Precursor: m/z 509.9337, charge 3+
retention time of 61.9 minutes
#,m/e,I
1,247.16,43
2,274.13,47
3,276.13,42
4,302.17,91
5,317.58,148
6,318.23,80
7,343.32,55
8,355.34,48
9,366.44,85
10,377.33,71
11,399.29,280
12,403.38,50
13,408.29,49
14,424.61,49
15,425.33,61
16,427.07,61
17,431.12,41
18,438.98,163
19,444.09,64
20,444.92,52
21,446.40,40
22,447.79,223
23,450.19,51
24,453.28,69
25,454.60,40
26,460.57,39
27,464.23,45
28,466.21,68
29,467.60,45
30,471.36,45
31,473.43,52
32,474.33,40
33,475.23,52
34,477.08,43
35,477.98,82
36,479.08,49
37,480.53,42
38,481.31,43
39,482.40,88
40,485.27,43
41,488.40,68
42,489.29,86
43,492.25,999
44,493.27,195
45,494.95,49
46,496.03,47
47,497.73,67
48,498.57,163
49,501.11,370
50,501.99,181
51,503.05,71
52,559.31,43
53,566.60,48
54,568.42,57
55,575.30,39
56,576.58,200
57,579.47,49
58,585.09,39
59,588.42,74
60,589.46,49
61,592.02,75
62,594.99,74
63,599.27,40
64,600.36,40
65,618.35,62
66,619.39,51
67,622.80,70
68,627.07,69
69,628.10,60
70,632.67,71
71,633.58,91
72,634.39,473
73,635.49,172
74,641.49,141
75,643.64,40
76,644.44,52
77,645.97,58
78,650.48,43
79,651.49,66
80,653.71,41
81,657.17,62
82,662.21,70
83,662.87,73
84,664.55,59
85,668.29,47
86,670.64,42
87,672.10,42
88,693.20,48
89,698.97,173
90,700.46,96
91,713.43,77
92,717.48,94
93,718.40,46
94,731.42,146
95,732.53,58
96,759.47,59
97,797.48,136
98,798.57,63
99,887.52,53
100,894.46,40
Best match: GFATPSGIYPLNYK, firm, 99%
Elemental formula: C73H106N16O20
Calculated mass: 1526.7769 Da
Precursor mass error: +1.5 ppm
Share of listed intensity explained: 24%
Bonds covered: 5 of 13
Measured neutral mass: 1526.779 Da
Residues the ladder does not order: G1-A3, P5-G7, P10-K14
Peak identities:
b3 276.13
b8^2 366.44
y6^2 399.29
b9-H2O^2 438.98
b9^2 447.79
y10^2 576.58
b7 618.35
y5 634.39
y5 isotope 635.49
b8 731.42
b8 isotope 732.53
y6 797.48
y6 isotope 798.57
b9 894.46

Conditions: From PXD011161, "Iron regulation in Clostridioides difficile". organism=Clostridioides difficile 050-P50-2011. The study examines how Clostridioides difficile adapts to iron limitation and what role the ferric uptake regulator Fur plays, using transcriptomics, proteomics and metabolomics. Wild type and a fur mutant were grown in minimal medium with low (0.2 µM) or high (15 µM) iron and harvested in exponential phase. Experimental condition: material: cells (cytoplasmic proteome); genotype: wild type; treatment: low iron; dose: 0.2 µM iron; time: exponential growth phase; medium: Clostridium difficile minimal medium (CDMM). The protease used was trypsin. The instrument was LTQ Orbitrap Elite, and the fragmentation method was CID. Low-resolution MS/MS; allow 0.5 m/z on fragment masses.